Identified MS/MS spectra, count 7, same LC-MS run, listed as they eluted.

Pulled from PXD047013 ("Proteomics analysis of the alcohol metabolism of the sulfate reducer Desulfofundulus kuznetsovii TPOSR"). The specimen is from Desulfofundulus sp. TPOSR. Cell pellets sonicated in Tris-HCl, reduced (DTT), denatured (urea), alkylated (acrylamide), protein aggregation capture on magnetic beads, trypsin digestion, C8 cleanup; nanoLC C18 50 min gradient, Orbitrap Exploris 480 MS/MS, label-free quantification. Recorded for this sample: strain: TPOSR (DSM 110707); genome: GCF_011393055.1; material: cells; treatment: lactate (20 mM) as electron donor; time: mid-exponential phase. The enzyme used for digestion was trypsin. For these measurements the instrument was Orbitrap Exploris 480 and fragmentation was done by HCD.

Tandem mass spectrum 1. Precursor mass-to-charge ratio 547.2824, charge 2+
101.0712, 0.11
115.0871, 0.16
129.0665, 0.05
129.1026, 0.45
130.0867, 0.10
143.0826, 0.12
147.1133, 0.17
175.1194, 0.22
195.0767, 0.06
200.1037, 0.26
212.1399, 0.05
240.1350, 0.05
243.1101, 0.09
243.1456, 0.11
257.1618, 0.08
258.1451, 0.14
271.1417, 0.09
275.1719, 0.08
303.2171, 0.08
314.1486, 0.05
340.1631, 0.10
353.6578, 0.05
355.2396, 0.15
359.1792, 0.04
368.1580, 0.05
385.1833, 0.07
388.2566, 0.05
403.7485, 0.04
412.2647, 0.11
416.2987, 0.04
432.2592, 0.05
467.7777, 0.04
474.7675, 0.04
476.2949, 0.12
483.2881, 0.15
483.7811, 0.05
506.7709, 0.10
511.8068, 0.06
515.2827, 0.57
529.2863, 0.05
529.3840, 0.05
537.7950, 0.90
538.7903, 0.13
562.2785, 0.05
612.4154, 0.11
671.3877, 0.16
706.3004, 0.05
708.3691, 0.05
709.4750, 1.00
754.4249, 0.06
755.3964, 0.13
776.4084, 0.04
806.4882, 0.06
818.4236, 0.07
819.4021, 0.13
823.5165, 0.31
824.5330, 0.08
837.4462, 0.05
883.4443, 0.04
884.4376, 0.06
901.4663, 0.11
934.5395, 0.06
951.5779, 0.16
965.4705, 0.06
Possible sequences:
1) KM[+15.9949]M[+15.9949]PWLQK | probable
What each peak is:
| m/z | ion |
|---|---|
| 101.0712 | imm Q |
| 129.1026 | y1-18 |
| 130.0867 | y1-17 |
| 147.1133 | y1 |
| 212.1399 | b2-64 |
| 257.1618 | y2-18 |
| 258.1451 | y2-17 |
| 275.1719 | y2 |
| 353.6578 | b5(2+) |
| 388.2566 | y3 |
| 515.2827 | prec-64(2+) |
| 671.3877 | y5 |
| 706.3004 | b5 |
| 754.4249 | y6-64 |
| 755.3964 | b6-64 |
| 818.4236 | y6 |
| 819.4021 | b6 |
| 901.4663 | y7-64 |
| 965.4705 | y7 |

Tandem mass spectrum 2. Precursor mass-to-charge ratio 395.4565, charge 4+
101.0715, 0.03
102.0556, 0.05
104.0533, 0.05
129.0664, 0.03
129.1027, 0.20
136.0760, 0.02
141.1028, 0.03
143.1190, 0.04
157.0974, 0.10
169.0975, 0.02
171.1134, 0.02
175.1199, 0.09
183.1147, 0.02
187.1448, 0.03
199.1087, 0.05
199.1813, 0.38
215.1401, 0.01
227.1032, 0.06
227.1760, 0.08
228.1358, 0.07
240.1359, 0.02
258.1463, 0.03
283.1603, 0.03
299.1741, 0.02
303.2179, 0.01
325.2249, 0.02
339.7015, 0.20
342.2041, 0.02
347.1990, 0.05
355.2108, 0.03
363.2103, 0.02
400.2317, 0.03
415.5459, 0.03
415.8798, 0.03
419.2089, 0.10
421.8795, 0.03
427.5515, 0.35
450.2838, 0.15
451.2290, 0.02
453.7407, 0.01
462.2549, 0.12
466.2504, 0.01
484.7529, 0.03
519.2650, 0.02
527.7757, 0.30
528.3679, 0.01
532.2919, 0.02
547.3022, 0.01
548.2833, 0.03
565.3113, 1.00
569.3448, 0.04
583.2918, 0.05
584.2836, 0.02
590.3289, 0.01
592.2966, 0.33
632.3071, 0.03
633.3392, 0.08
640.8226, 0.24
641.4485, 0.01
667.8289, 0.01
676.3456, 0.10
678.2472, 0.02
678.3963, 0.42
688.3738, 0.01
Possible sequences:
1) AGVAPEMMVHRGPAR | confident
What each peak is:
| m/z | ion |
|---|---|
| 101.0715 | a2 |
| 102.0556 | imm E |
| 104.0533 | imm M |
| 129.0664 | b2 |
| 175.1199 | y1 |
| 228.1358 | b3 |
| 299.1741 | b4 |
| 347.1990 | y6(2+) |
| 400.2317 | y4 |
| 427.5515 | y11(3+) |
| 451.2290 | y12(3+) |
| 453.7407 | y8-17(2+) |
| 462.2549 | y8(2+) |
| 519.2650 | y9-17(2+) |
| 527.7757 | y9(2+) |
| 583.2918 | y10-18(2+) |
| 592.2966 | y10(2+) |
| 632.3071 | y11-17(2+) |
| 640.8226 | y11(2+) |
| 667.8289 | y12-17(2+) |
| 676.3456 | y12(2+) |

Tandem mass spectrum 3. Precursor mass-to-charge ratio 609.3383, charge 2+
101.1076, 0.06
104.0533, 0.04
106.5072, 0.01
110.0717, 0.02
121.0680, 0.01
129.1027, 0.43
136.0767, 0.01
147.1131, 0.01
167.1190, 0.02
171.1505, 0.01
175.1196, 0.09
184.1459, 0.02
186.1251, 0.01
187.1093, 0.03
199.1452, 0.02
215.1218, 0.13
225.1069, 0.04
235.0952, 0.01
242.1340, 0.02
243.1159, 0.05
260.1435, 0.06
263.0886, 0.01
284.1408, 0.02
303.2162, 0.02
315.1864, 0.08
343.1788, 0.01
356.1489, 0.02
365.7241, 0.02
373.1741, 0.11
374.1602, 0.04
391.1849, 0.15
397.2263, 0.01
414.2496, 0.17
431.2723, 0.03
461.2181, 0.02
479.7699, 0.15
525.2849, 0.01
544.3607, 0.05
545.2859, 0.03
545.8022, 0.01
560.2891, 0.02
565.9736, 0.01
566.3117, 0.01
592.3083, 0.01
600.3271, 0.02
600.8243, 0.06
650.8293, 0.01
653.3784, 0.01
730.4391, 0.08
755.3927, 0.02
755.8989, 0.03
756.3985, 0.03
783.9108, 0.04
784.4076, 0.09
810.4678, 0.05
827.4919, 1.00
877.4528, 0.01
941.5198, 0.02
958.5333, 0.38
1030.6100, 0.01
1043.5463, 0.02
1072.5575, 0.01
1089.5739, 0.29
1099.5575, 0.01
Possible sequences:
1) KMMPWLQKR | confident
What each peak is:
| m/z | ion |
|---|---|
| 101.1076 | a1 |
| 104.0533 | imm M |
| 175.1196 | y1 |
| 235.0952 | int(MM-28) |
| 242.1340 | b2-18 |
| 243.1159 | b2-17 |
| 260.1435 | b2 |
| 263.0886 | int(MM) |
| 284.1408 | int(PW) |
| 303.2162 | y2 |
| 365.7241 | y5(2+) |
| 373.1741 | b3-18 |
| 374.1602 | b3-17 |
| 391.1849 | b3 |
| 397.2263 | int(PWL) |
| 414.2496 | y6(2+) |
| 431.2723 | y3 |
| 479.7699 | y7(2+) |
| 525.2849 | int(PWLQ) |
| 544.3607 | y4 |
| 545.2859 | y8(2+) |
| 600.3271 | prec-18(2+) |
| 600.8243 | prec-17(2+) |
| 653.3784 | int(PWLQK) |
| 730.4391 | y5 |
| 810.4678 | y6-17 |
| 827.4919 | y6 |
| 958.5333 | y7 |
| 1089.5739 | y8 |

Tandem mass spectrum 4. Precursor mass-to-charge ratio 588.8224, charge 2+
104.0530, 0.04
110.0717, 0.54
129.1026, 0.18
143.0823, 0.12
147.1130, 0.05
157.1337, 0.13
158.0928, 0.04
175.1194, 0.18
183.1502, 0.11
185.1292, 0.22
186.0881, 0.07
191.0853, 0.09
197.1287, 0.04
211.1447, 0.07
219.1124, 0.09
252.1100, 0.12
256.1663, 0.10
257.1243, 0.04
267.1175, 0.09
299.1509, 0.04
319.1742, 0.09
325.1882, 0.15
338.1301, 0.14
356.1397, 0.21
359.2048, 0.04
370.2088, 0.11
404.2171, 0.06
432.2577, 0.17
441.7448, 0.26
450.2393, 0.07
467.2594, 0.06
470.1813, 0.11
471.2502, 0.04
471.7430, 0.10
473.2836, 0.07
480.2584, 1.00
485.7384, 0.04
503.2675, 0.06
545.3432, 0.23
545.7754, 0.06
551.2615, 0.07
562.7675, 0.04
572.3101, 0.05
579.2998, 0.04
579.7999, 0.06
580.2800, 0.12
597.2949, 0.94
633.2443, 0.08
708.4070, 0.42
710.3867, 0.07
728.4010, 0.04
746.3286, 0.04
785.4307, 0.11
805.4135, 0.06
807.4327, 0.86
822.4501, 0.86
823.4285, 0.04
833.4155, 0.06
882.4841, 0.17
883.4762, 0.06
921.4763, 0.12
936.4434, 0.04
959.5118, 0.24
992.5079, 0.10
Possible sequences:
1) LAANPIPGMHR | confident
What each peak is:
| m/z | ion |
|---|---|
| 104.0530 | imm M |
| 110.0717 | imm H |
| 157.1337 | a2 |
| 158.0928 | y1-17 |
| 175.1194 | y1 |
| 185.1292 | b2 |
| 256.1663 | b3 |
| 257.1243 | int(AAN) |
| 299.1509 | y5(2+) |
| 325.1882 | int(NPI) |
| 370.2088 | b4 |
| 404.2171 | y7(2+) |
| 450.2393 | b5-17 |
| 467.2594 | b5 |
| 597.2949 | y5 |
| 807.4327 | y7 |
| 921.4763 | y8 |
| 992.5079 | y9 |

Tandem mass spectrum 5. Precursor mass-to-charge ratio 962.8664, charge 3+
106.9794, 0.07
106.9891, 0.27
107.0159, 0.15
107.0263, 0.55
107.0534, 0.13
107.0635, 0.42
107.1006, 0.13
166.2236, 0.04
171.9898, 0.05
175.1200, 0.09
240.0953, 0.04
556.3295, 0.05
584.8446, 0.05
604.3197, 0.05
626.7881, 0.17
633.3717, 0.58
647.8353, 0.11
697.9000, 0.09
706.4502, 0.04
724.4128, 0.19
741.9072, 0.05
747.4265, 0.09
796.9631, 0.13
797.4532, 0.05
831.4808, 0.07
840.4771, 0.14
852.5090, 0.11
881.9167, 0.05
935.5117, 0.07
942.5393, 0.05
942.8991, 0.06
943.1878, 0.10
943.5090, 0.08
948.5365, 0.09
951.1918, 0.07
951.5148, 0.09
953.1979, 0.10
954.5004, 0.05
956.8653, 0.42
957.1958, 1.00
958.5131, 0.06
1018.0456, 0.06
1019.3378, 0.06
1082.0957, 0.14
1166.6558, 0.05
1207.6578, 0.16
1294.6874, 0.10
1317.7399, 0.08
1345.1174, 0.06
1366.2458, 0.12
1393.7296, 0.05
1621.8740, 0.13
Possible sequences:
1) RPLRVGIISTGDEVVSPEEKPAPGQVR | probable
What each peak is:
| m/z | ion |
|---|---|
| 175.1200 | y1 |
| 556.3295 | y5 |
| 604.3197 | y11(2+) |
| 633.3717 | b12(2+) |
| 647.8353 | y12(2+) |
| 697.9000 | b13(2+) |
| 724.4128 | y7 |
| 747.4265 | b14(2+) |
| 796.9631 | b15(2+) |
| 831.4808 | b16-18(2+) |
| 840.4771 | b16(2+) |
| 852.5090 | y8 |
| 956.8653 | prec-18(3+) |
| 957.1958 | prec-17(3+) |
| 1018.0456 | b19(2+) |
| 1082.0957 | b20(2+) |
| 1207.6578 | y11 |
| 1294.6874 | y12 |
| 1393.7296 | y13 |
| 1621.8740 | y15 |

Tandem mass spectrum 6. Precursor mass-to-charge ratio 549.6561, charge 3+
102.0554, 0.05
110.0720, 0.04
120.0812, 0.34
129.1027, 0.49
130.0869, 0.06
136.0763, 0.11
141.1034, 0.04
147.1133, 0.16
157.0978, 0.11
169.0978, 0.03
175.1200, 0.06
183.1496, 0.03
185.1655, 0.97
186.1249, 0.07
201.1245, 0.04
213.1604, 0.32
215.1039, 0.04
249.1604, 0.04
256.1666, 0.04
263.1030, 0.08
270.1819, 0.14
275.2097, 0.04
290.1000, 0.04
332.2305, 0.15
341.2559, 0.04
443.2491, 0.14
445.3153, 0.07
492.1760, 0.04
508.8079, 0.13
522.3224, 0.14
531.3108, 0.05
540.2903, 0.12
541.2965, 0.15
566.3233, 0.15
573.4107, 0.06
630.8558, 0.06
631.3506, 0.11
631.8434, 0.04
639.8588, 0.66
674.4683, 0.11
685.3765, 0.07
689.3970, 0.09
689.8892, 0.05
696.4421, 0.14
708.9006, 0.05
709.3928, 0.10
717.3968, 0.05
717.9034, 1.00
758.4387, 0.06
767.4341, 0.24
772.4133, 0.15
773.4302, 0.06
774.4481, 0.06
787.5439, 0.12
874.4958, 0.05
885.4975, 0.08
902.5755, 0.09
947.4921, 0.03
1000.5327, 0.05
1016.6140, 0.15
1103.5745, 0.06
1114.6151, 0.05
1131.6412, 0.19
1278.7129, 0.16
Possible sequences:
1) IVGVFDNDLTKIGKK | confident
What each peak is:
| m/z | ion |
|---|---|
| 120.0812 | imm F |
| 129.1027 | y1-18 |
| 130.0869 | y1-17 |
| 147.1133 | y1 |
| 157.0978 | int(VG) |
| 185.1655 | a2 |
| 186.1249 | int(GK) |
| 213.1604 | b2 |
| 256.1666 | int(VGV) |
| 263.1030 | int(FD) |
| 270.1819 | b3 |
| 275.2097 | y2 |
| 332.2305 | y3 |
| 445.3153 | y4 |
| 492.1760 | int(FDND) |
| 508.8079 | y9(2+) |
| 566.3233 | y10(2+) |
| 573.4107 | y5 |
| 630.8558 | y11-18(2+) |
| 631.3506 | b6 |
| 639.8588 | y11(2+) |
| 689.3970 | y12(2+) |
| 708.9006 | y13-18(2+) |
| 709.3928 | y13-17(2+) |
| 717.9034 | y13(2+) |
| 758.4387 | y14-18(2+) |
| 767.4341 | y14(2+) |
| 787.5439 | y7 |
| 902.5755 | y8 |
| 1016.6140 | y9 |
| 1114.6151 | y10-17 |
| 1131.6412 | y10 |
| 1278.7129 | y11 |

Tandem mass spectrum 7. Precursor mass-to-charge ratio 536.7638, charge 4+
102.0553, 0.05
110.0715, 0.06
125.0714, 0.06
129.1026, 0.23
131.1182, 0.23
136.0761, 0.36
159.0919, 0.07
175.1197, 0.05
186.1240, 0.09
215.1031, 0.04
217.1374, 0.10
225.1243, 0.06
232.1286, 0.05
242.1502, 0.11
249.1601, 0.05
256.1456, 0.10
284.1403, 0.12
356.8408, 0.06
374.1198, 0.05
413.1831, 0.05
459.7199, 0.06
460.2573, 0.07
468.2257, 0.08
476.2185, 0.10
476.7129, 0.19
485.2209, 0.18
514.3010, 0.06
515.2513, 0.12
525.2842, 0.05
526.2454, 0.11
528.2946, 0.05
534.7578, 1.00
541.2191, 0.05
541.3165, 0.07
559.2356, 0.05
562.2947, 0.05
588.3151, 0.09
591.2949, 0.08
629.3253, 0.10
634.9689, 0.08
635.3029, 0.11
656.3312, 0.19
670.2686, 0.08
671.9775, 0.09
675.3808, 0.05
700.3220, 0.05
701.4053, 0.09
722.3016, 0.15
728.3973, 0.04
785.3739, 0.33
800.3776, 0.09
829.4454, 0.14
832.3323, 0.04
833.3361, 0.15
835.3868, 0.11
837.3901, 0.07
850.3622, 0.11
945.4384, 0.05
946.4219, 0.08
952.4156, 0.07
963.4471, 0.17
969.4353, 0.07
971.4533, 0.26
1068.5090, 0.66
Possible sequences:
1) LQGKEDEYIPWEMRHNV | confident
What each peak is:
| m/z | ion |
|---|---|
| 102.0553 | imm E |
| 110.0715 | imm H |
| 136.0761 | imm Y |
| 159.0919 | imm W |
| 186.1240 | int(GK) |
| 215.1031 | y2-17 |
| 225.1243 | b2-17 |
| 232.1286 | y2 |
| 242.1502 | b2 |
| 256.1456 | int(PW-28) |
| 284.1403 | int(PW) |
| 356.8408 | y8(3+) |
| 374.1198 | int(EDE) |
| 413.1831 | int(PWE) |
| 525.2842 | y4 |
| 526.2454 | y8-17(2+) |
| 534.7578 | y8(2+) |
| 591.2949 | y9(2+) |
| 634.9689 | y15(3+) |
| 635.3029 | y15(3+) 13C |
| 656.3312 | y5 |
| 700.3220 | int(PWEMR) |
| 785.3739 | y6 |
| 800.3776 | b7 |
| 837.3901 | int(PWEMRH) |
| 945.4384 | b8-18 |
| 946.4219 | b8-17 |
| 963.4471 | b8 |
| 971.4533 | y7 |
| 1068.5090 | y8 |